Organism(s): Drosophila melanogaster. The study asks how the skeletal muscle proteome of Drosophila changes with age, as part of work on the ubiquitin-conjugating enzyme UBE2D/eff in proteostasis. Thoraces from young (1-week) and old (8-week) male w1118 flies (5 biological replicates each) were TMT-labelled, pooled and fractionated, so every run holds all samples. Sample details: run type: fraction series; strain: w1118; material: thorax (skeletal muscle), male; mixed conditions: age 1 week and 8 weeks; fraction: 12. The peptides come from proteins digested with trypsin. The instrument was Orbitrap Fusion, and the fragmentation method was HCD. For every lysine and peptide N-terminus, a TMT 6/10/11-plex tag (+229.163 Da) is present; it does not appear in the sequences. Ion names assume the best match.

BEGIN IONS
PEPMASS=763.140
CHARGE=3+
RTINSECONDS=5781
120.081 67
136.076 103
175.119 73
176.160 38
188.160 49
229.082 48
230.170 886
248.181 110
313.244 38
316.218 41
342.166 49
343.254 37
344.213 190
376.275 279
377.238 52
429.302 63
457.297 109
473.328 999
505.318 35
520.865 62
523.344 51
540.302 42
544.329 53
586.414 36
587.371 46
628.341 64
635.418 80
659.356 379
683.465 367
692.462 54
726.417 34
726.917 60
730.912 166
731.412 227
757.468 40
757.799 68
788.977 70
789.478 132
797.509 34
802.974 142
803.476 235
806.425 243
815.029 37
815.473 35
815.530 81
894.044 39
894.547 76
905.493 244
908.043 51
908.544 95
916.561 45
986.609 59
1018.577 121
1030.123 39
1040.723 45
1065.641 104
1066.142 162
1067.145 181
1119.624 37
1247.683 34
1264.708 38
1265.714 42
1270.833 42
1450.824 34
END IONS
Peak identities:
imm F	120.081
intact tag	230.170
a1	316.218
b1	344.213
y1	376.275
a2	429.302
b2	457.297
y2	473.328
y5^2	520.865
b3	544.329
y3	586.414
TQK internal	587.371
y7^2	635.418
b4	659.356
y4	683.465
prec-17^3	757.468
prec-17^3 isotope	757.799
b10^2	802.974
b10^2 isotope	803.476
b5	806.425
y10^2	815.029
b6	905.493
b12^2	908.043
b12^2 isotope	908.544
b7	1018.577
y5	1040.723
b8	1119.624
b9	1247.683
Suggested sequence: NLSDFVITQKPIPK
Confidence: almost certain, 99%
Also possible: none
PTMs: only the fixed ones | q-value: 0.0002 | Protein: Short stop, isoform H (shot, A1Z9J3) | Species: Drosophila melanogaster | Measured neutral mass: 2286.398 Da